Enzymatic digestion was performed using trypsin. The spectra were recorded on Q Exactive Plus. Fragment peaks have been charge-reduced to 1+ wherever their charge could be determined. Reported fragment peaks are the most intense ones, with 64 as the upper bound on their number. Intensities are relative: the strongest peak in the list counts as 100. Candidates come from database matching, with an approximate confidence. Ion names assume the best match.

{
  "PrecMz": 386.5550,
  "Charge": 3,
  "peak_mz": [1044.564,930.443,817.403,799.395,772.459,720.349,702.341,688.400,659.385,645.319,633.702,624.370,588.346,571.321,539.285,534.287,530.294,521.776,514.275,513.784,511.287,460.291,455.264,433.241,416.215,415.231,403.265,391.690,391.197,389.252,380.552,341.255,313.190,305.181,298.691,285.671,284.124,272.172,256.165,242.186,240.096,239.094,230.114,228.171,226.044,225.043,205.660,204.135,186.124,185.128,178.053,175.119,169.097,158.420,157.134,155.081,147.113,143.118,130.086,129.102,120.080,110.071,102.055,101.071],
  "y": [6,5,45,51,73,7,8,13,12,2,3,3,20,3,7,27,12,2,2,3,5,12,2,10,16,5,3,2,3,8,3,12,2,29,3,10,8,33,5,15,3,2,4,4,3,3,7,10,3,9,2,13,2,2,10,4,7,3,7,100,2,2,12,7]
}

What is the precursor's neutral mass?
In daltons, 1156.643, from (m/z − 1.00728) × 3.

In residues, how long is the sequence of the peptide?
A total of 11 residues.

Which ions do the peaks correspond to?
y1 147.11
y2 204.14
y3 305.18
y4 433.24
y5 534.29
y7 720.35
y8 817.40
y10 1044.56
b2 242.19
b3 341.26
b6 624.37
y1-H2O 129.10
y1-NH3 130.09
y2-H2O 186.12
y4-H2O 415.23
y4-NH3 416.22
y6-H2O 645.32
y7-H2O 702.34
y8-H2O 799.40
y10-H2O²⁺ 513.78
y10-NH3²⁺ 514.28
prec-H2O³⁺ 380.55
internal-PGE 284.12
immonium Q 101.07
immonium E 102.06

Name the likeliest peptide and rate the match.
LKVPGETQTGK [very high]

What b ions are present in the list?
b2, b3 and b6.